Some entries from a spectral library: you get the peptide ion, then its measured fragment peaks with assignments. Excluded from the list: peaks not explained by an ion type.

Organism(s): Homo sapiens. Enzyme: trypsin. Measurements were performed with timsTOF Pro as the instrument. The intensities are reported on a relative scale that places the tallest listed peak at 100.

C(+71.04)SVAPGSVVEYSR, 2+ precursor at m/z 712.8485
244.0772|6 (b2-H2O)
262.1515|4 (y2)
343.1433|34 (b3-H2O)
361.1550|33 (b3)
432.1932|8 (b4)
532.7745|7 (y10(2+))
554.2536|4 (y4)
569.2951|5 (PGSVVE internal)
635.3167|4 (y5-H2O)
653.3262|9 (y5)
871.4213|4 (b9)
896.4395|20 (y8)
993.4999|100 (y9)
1064.5370|27 (y10)
1163.5990|7 (y11)
Confidence: 0.99

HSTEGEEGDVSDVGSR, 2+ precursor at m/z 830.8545
225.0966|14 (b2)
418.2405|69 (y4)
455.1884|38 (b4)
620.3077|25 (y6)
641.2505|50 (b6)
719.3716|38 (y7)
770.3007|45 (b7)
821.8509|100 (precursor-H2O(2+))
891.4151|36 (y9)
942.3380|20 (b9)
1020.4657|14 (y10)
1206.5281|37 (y12)
1243.4722|48 (b12)
1335.5604|36 (y13)
1436.6051|45 (y14)
1523.6459|18 (y15)
Confidence: 0.99

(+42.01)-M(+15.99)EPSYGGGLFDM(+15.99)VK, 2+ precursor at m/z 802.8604
255.0963|16 (b2-CH4SO)
319.0940|17 (b2)
393.2162|10 (y3)
462.1997|28 (PSYGG internal)
485.1724|17 (b4-H2O)
508.2397|12 (y4)
643.8083|76 (y12(2+))
648.2318|14 (b5-H2O)
655.3132|45 (y5)
708.3431|17 (y13(2+))
825.4219|34 (y7)
882.4347|39 (y8)
939.4595|100 (y9)
1189.5653|20 (y11)
1286.6063|52 (y12)
Confidence: 0.99

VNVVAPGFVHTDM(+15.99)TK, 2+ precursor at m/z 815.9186
214.1202|21 (b2)
270.1840|26 (VVA internal)
295.1774|13 (b3-H2O)
313.1882|100 (b3)
373.1864|9 (APGF internal)
412.2568|36 (b4)
483.2937|28 (b5)
510.2233|6 (y4)
565.7648|13 (y10-H2O(2+))
574.7767|19 (y10(2+))
578.2921|8 (y11-CH4SO(2+))
580.3466|8 (b6)
610.2911|32 (y11(2+))
659.8237|11 (y12(2+))
684.3339|19 (y6-CH4SO)
709.3627|9 (y13(2+))
783.4031|10 (y7-CH4SO)
784.4489|12 (b8)
847.3961|7 (y7)
883.4958|12 (b9)
930.4667|9 (y8-CH4SO)
1084.5438|26 (y10-CH4SO)
1130.5204|9 (y10-H2O)
1148.5435|60 (y10)
1149.5452|74 (y10 iso1)
1219.5702|48 (y11)
1318.6481|7 (y12)
1319.6530|8 (y12 iso1)
1320.6638|9 (y12 iso2)
Confidence: 0.99